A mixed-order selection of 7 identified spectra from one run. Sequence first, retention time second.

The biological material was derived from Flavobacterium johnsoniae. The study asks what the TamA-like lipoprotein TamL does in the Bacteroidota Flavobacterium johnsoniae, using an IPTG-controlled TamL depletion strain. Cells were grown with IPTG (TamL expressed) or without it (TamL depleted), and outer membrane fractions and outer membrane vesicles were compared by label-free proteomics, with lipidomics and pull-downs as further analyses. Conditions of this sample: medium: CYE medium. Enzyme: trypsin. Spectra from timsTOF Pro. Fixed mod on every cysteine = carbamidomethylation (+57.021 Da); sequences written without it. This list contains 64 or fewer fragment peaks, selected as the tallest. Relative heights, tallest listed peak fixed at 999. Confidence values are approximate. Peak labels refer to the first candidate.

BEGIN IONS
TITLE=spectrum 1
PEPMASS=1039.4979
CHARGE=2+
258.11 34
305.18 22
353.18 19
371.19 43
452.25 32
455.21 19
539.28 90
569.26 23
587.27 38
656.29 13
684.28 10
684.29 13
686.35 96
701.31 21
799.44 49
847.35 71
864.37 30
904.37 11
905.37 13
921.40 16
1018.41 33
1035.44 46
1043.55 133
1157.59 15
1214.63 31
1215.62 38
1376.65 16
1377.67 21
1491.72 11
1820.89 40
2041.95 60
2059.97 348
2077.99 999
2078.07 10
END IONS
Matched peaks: 305.18 = y3+ +GTK, 452.25 = y4+ +F, 539.28 = y5+ +S, 686.35 = y6+ +F, 799.44 = y7+ +L, 1043.55 = y9+ +PF, 1157.59 = y10+ +N, 1214.63 = y11+ +G, 1377.67 = y12+ +Y, 1491.72 = y13+ +N, 1820.89 = y16+ +ITD, 258.11 = b2+ +QE, 371.19 = b3+ +I, 587.27 = b5+ +TD, 701.31 = b6+ +N, 864.37 = b7+ +Y, 921.40 = b8+ +G, 1035.44 = b9+ +N, 353.18 = b3-H2O+, 455.21 = b4-NH3+, 569.26 = b5-H2O+, 684.28 = b6-NH3+, 847.35 = b7-NH3+, 904.37 = b8-NH3+, 1018.41 = b9-NH3+, 2077.99 = prec+, 1215.62 = y11+ isotope
Plausible peptides:
- QEITDNYGNPFLFSFGTK | 99%
RT (min): 78.0

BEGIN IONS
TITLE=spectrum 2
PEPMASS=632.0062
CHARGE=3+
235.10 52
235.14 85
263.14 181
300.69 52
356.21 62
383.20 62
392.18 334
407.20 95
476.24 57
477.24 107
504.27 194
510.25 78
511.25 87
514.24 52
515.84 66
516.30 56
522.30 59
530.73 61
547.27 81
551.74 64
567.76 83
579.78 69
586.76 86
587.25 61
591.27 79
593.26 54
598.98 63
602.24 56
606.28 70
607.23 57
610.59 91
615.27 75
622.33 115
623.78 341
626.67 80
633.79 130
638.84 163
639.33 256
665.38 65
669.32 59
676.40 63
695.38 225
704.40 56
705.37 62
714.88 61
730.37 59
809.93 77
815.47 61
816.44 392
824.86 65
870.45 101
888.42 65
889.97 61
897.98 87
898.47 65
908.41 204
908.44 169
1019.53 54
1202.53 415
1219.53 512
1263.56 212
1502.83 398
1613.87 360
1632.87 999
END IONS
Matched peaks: 504.27 = y4+, 638.84 = y11++, 695.38 = y12++ +I, 1502.83 = y13+ +L, 816.44 = y14++ +E, 897.98 = y15++ +Y, 263.14 = b2+ +VY, 392.18 = b3+ +E, 639.33 = b11++, 809.93 = b14++ +LDI, 1613.87 = y14-H2O+, 235.14 = a2+
Plausible peptides:
- VYELIALSHHNLDIEK | 99%
RT (min): 61.8

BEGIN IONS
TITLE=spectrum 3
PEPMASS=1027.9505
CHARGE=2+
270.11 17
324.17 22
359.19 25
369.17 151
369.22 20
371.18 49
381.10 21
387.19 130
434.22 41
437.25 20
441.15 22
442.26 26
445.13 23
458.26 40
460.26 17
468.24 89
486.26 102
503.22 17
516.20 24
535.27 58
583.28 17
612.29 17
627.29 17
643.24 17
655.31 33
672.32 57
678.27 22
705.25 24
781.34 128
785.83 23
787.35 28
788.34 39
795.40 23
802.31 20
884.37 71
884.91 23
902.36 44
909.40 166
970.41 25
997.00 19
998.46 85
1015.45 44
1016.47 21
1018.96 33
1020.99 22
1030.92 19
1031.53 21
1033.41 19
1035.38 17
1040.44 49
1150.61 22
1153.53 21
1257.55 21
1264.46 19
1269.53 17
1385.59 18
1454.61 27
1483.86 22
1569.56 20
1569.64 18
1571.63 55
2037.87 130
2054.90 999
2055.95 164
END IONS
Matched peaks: 434.22 = y4+, 535.27 = y5+ +T, 781.34 = y7+ +DM, 909.40 = y8+ +Q, 1040.44 = y9+ +M, 1153.53 = y10+ +L, 1454.61 = y13+ +ADD, 1569.64 = y14+ +D, 387.19 = b4+, 486.26 = b5+ +V, 672.32 = b7+ +DA, 787.35 = b8+ +D, 902.36 = b9+ +D, 1015.45 = b10+ +L, 270.11 = b3-H2O+, 369.17 = b4-H2O+, 468.24 = b5-H2O+, 583.28 = b6-H2O+, 884.37 = b9-H2O+, 1257.55 = b12-NH3+, 359.19 = a4+, 458.26 = a5+, 1018.96 = prec-H2O++, 2054.90 = prec+
Plausible peptides:
- EGTVVDADDLMQDMTDTAK | 99%
RT (min): 73.0

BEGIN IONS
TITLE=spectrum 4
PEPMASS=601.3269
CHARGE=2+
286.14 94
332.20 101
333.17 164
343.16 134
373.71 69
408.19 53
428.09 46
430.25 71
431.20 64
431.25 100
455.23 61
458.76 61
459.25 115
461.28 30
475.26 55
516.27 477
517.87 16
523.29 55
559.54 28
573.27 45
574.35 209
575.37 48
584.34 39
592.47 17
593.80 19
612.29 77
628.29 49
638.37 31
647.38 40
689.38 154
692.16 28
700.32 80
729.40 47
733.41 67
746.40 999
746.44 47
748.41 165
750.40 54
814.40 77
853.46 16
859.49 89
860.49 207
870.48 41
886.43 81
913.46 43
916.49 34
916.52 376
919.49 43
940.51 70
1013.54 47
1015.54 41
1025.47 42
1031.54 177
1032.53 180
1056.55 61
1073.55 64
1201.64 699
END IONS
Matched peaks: 333.17 = y3+ +ADK, 461.28 = y4+ +K, 574.35 = y5+ +L, 689.38 = y6+ +D, 746.40 = y7+ +G, 373.71 = y7++, 859.49 = y8+ +I, 430.25 = y8++, 458.76 = y9++ +G, 1031.54 = y10+ +D, 516.27 = y10++, 286.14 = b3+ +GID, 343.16 = b4+ +G, 628.29 = b7+ +IGD, 940.51 = b10+ +LKA, 1201.64 = prec+, 1032.53 = y10+ isotope
Plausible peptides:
- GIDGIGDLKADK | 99%
RT (min): 36.1

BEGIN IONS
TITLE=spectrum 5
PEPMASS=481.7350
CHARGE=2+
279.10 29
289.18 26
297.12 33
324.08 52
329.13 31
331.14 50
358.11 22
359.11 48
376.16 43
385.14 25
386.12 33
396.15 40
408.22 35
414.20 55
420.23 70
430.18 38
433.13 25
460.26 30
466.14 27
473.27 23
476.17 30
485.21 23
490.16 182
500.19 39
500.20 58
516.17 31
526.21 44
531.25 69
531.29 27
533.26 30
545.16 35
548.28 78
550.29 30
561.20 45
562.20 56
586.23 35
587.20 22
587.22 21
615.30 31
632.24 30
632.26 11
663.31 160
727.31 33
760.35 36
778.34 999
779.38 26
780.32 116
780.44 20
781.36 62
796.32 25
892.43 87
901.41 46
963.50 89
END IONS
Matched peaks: 289.18 = y3+ +AAK, 420.23 = y4+ +M, 548.28 = y5+ +Q, 663.31 = y6+ +D, 778.34 = y7+ +D, 531.25 = y5-NH3+, 526.21 = b5-NH3+, 727.31 = b7-H2O+, 331.14 = int. QMA, 490.16 = int. DDQM
Plausible peptides:
- AIDDQMAAK | 99%
RT (min): 14.3

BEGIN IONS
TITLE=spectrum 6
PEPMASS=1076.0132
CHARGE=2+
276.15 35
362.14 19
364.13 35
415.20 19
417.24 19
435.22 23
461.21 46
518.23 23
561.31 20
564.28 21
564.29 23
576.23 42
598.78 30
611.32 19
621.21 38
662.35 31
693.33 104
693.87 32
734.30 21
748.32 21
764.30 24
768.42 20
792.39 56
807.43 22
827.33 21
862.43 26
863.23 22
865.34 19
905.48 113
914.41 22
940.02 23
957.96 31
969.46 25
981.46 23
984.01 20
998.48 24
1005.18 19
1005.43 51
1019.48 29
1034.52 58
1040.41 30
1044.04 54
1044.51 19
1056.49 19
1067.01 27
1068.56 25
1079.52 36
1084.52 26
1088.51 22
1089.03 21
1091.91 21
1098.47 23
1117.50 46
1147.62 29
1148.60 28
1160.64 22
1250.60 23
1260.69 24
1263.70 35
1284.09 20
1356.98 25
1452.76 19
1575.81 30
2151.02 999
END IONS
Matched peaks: 417.24 = y3+ +EIR, 564.28 = y4+ +M[Oxidation], 693.33 = y5+ +E, 792.39 = y6+ +V, 905.48 = y7+ +L, 1034.52 = y8+ +E, 1147.62 = y9+ +L, 1260.69 = y10+ +L, 1575.81 = y13+ +DAE, 362.14 = b3+ +VDM[Oxidation], 461.21 = b4+ +V, 576.23 = b5+ +D, 1117.50 = b10+, 1067.01 = prec-H2O++, 2151.02 = prec+
Plausible peptides:
- VDM[Oxidation]VDDAELLELVEM[Oxidation]EIR | 99%
RT (min): 83.0

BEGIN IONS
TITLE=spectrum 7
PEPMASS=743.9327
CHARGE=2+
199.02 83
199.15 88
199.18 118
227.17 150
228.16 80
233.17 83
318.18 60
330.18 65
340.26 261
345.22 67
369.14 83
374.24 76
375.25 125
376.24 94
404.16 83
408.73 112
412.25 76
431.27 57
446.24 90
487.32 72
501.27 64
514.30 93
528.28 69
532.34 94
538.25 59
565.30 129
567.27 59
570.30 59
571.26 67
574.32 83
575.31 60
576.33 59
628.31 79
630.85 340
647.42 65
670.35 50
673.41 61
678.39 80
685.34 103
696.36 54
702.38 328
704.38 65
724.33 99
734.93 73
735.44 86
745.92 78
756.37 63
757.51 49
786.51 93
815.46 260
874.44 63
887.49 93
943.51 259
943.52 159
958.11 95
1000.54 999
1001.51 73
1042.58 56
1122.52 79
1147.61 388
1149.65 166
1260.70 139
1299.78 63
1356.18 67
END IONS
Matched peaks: 374.24 = y4+, 574.32 = y6+ +EA, 702.38 = y7+ +Q, 815.46 = y8+ +I, 943.52 = y10+ +GA, 1000.54 = y11+ +G, 1147.61 = y12+ +F, 1260.70 = y13+ +L, 630.85 = y13++, 227.17 = b2+ +LL, 340.26 = b3+ +L, 487.32 = b4+ +F, 1042.58 = b10+, 565.30 = y12-H2O++, 678.39 = y14-H2O++, 199.18 = a2+, 734.93 = prec-H2O++, 431.27 = int. LLFG, 735.44 = prec-H2O++ isotope
Plausible peptides:
- LLLFGGAIQEAGAVK | 99%
RT (min): 75.0